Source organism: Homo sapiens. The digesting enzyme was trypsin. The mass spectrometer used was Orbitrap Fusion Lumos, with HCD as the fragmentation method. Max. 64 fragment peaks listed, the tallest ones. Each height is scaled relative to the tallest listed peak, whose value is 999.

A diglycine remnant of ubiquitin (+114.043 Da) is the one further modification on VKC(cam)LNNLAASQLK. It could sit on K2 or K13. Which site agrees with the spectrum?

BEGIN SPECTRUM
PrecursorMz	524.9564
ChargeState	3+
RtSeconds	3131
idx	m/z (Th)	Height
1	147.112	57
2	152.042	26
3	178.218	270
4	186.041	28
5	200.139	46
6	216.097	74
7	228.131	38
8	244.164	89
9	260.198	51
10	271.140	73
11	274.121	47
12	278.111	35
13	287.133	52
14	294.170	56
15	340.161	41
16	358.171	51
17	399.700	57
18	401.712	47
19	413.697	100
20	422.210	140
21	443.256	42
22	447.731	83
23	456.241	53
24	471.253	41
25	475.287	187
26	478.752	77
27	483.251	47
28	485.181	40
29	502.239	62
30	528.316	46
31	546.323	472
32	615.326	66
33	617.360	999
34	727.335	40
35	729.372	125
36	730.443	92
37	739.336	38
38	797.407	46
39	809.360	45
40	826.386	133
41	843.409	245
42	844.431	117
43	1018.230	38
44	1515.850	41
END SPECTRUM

VK(gg)C(cam)LNNLAASQLK, modified at K2. Judged by y5 at 546.323, y6 at 617.360 and b6 at 843.409, the fit is to K2 and not to K13.

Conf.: 99%
What each peak is: y1 = 147.11 | int(SQ) = 216.10 | y2 = 260.20 | int(C(cam)L) = 274.12 | int(ASQ) = 287.13 | int(AASQ) = 358.17 | b6-17^2 = 413.70 | b6^2 = 422.21 | y9-17^2 = 471.25 | y4 = 475.29 | b7^2 = 478.75 | b3 = 502.24 | y5-18 = 528.32 | y5 = 546.32 | b4 = 615.33 | y6 = 617.36 | b5 = 729.37 | y7 = 730.44 | b6-17 = 826.39 | b6 = 843.41